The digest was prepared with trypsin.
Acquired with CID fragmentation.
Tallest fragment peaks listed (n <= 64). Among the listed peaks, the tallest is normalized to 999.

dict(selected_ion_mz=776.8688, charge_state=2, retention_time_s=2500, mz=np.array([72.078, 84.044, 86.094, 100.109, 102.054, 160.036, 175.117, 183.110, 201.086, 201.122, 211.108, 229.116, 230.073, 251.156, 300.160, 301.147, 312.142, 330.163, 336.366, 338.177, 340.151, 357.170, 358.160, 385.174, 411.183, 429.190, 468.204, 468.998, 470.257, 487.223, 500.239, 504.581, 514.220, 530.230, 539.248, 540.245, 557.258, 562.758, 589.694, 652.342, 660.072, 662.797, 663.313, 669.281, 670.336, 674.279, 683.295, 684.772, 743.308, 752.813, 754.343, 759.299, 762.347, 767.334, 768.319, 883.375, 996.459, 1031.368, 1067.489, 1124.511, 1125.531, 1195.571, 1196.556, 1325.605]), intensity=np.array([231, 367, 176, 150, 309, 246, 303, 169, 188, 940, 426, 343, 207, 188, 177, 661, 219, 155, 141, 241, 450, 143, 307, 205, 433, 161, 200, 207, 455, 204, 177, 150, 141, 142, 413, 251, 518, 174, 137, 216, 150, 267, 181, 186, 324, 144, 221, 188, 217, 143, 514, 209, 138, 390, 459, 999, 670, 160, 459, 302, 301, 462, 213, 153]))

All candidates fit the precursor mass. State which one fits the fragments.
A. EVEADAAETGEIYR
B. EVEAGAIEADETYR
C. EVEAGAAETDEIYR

Answer: B, EVEAGAIEADETYR.

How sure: high
Fragment ions: 175.117: y1; 338.177: y2; 683.295: y5; 754.343: y6; 883.375: y7; 996.459: y8; 1067.489: y9; 1124.511: y10; 562.758: y10 2+; 1195.571: y11; 662.797: y12 2+; 229.116: b2; 358.160: b3; 429.190: b4; 557.258: b6; 670.336: b7; 211.108: b2-H2O; 340.151: b3-H2O; 411.183: b4-H2O; 468.204: b5-H2O; 539.248: b6-H2O; 652.342: b7-H2O; 102.054: a1; 201.122: a2; 330.163: a3; 201.086: int(EA); 72.078: immonium V; 84.044: immonium E-H2O; 86.094: immonium L/I